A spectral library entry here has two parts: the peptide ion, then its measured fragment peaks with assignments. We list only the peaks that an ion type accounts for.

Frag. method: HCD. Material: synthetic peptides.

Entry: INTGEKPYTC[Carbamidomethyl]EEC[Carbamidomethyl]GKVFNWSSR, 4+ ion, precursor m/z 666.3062
120.08 : 0.135 <Imm-F>
133.04 : 0.104 <Imm-C(cam)>
136.08 : 0.082 <Imm-Y>
159.08 : 0.100 <int TG>
175.12 : 0.115 <y1>
186.12 : 0.142 <int GK>
187.07 : 0.063 <int GE>
188.10 : 0.068 <int NT-CO>
200.14 : 0.107 <a2>
211.11 : 0.178 <b2-NH3>
216.10 : 0.142 <int NT>
228.13 : 0.356 <b2>
233.13 : 0.085 <int PY-CO>
261.12 : 0.084 <int PY>
288.12 : 0.082 <int TGE>
290.08 : 0.066 <int C[Carbamidomethyl]E>
329.18 : 0.064 <b3>
346.15 : 0.076 <int C[Carbamidomethyl]GK>
349.18 : 0.204 <y3>
535.26 : 0.179 <y4>
540.78 : 0.073 <y9^2>
620.80 : 0.263 <y10^2>
649.31 : 0.342 <y5>
673.96 : 0.075 <y16^3>
676.32 : 0.145 <y11-H2O^2>
685.31 : 0.160 <y11^2>
716.66 : 0.121 <y17^3>
740.84 : 0.085 <y12-H2O^2>
778.68 : 0.125 <y19^3>
796.37 : 0.724 <y6>
812.36 : 0.404 <y20^3>
821.35 : 0.061 <y13-NH3^2>
829.86 : 0.191 <y13^2>
850.38 : 0.272 <y21^3>
880.37 : 0.227 <y14^2>
895.44 : 0.503 <y7>
961.91 : 0.122 <y15^2>
1001.43 : 0.144 <y16-H2O^2>
1010.44 : 1.000 <y16^2>
1023.53 : 0.071 <y8>
1074.48 : 0.073 <y17^2>
1080.56 : 0.193 <y9>
1240.59 : 0.138 <y10>
Confidence in the match: very strong